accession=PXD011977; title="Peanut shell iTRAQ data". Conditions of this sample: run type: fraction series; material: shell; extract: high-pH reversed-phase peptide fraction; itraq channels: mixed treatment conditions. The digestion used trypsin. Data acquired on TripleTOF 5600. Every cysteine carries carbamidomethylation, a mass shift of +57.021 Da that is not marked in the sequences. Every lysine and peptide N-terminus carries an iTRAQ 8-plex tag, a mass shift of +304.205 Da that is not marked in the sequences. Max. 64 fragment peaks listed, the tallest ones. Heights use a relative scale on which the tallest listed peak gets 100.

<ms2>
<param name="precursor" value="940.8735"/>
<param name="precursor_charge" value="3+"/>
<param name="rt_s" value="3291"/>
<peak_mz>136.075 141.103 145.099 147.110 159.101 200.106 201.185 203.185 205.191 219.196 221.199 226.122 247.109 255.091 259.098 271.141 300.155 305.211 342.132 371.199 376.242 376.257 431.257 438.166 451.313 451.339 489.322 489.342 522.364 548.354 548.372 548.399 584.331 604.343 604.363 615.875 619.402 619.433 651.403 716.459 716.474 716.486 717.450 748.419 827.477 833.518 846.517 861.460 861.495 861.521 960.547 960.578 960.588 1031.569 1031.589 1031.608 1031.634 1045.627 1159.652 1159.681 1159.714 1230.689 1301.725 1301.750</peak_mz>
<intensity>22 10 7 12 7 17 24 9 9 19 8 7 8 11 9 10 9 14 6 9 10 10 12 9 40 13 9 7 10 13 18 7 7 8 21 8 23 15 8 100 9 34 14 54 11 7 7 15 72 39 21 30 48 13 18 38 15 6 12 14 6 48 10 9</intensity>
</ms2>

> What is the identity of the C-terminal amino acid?
K, lysine.

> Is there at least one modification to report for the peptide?
Nope.

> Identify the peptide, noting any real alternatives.
ALDSGIVAQAALDVFTVEPPAK (high, 99%)

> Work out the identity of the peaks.
716.459 y4 | 861.495 b6 | 748.419 b5 | 1230.689 b10 | 451.313 y1 | 1031.608 b8 | 960.578 b7 | 619.402 y3 | 604.363 b3 | 305.211 cleaved tag | 1159.652 b9 | 827.477 y5-H2O | 522.364 y2 | 1301.725 b11 | 376.257 b1 | 271.141 AQA internal | 300.155 ALD internal | 489.342 b2 | 1045.627 y7

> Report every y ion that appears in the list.
y1, y2, y3, y4 and y7.

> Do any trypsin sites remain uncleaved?
Missed sites: 0.

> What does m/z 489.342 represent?
The identity of the m/z 489.342 peak is b2: the first 2 residues (AL), charge 1+.

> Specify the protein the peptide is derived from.
D-3-phosphoglycerate dehydrogenase (Ahy_B09g099960, A0A444XV99), residues 299 to 320.